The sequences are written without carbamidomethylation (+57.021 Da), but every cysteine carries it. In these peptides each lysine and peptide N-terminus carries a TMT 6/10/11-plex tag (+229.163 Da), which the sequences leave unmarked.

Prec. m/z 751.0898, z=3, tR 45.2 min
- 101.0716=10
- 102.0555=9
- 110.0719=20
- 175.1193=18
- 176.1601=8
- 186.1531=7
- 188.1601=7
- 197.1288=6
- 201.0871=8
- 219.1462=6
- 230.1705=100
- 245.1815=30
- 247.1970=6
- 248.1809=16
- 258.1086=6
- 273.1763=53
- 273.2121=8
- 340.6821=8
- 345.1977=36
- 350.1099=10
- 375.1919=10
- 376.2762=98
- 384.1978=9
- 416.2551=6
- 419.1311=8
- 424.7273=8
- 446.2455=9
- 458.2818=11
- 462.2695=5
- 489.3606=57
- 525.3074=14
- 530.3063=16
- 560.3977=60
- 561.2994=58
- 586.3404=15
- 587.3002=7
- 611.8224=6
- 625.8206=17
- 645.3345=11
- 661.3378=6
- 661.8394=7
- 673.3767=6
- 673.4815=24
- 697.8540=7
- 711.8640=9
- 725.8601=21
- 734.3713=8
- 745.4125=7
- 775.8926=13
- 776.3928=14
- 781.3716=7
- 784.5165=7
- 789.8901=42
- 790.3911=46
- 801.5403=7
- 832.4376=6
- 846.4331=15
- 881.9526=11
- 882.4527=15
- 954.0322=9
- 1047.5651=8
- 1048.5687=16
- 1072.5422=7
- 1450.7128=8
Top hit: DLQLRLDEAEQLALK with a potassium ion in place of a proton (+37.956 Da); the site is not settled (confidence 90%)
Protein: Myosin-2 (Myh2, G3UW82)
Peak annotations:
tag ion 230.1705
y1 376.2762
y3 560.3977
b7++ 561.2994
y2 489.3606
b11++ isotope 790.3911
b11++ 789.8901
b1 345.1977
y2++ 245.1815
y4 673.4815
b10++ 725.8601
b8++ 625.8206
b3 586.3404
b12++ 846.4331
b13++ isotope 882.4527
b13++ 881.9526
b2 458.2818
Imm-Q 101.0716
Imm-E 102.0555
y14++ 954.0322
b10 1450.7128
EA internal 201.0871
y5-NH3 784.5165
precursor-NH3+++ 745.4125
y5 801.5403
b9++ isotope 661.8394
b11-NH3++ 781.3716
EQ internal 258.1086
b9++ 661.3378

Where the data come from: The sample was taken from Mus musculus. Proteome profiling of tibialis anterior muscle from wild-type C57BL/6 mice and two dystrophin-deficient Duchenne muscular dystrophy models (mdx and mdx52) at three ages, with three mice per group. Each age was analysed as one TMT10 set containing all three genotypes, then fractionated by peptide isoelectric focusing. Conditions of this sample: strain: C57BL/6 background; material: tibialis anterior muscle; health: mixed: healthy and Duchenne muscular dystrophy models; time: 16 weeks of age; multiplexed genotypes: wild type, mdx, mdx52 (3 mice each); fraction: IEF fraction 34. The sample was digested using trypsin. Instrument: Q Exactive, HCD.